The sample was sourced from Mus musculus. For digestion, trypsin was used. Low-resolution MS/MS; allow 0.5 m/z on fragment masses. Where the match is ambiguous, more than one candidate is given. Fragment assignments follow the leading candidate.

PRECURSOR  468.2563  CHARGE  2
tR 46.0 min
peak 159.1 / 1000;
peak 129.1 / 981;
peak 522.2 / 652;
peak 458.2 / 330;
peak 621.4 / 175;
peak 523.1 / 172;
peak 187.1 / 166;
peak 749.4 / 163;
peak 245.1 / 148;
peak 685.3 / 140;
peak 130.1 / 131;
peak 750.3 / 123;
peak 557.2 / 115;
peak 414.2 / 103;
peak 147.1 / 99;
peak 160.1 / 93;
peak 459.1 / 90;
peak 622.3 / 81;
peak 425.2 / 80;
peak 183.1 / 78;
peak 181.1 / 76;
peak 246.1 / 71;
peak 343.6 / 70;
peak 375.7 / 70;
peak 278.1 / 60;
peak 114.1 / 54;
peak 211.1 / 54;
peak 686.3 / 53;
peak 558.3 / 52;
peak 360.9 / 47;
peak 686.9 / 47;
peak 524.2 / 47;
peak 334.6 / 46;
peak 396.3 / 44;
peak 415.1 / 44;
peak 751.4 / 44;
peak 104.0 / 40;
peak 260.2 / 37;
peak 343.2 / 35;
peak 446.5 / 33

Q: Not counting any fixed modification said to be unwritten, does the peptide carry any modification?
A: Yes; oxidation on M6.

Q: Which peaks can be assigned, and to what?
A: 147.1 y1 +K; 278.1 y2 +M; 425.2 y3 +M[Oxidation]; 522.2 y4 +P; 621.4 y5 +V; 749.4 y6 +K; 187.1 b2 +SV; 414.2 b4 +KV; 129.1 y1-H2O; 396.3 b4-H2O; 159.1 a2; 104.0 imm. M; 523.1 y4 isotope; 622.3 y5 isotope

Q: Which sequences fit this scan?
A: SVKVPM[Oxidation]MK
Chance of being right: 90%
Not ruled out: SVKVPMM[Oxidation]K, 10%

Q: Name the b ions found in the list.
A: b2 and b4.

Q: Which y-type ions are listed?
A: y1, y2, y3, y4, y5 and y6.

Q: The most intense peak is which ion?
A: At m/z 159.1: a2, corresponding to the first 2 residues (SV), charge 1+, minus CO.

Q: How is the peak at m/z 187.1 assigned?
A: At m/z 187.1: b2, corresponding to the first 2 residues (SV), charge 1+.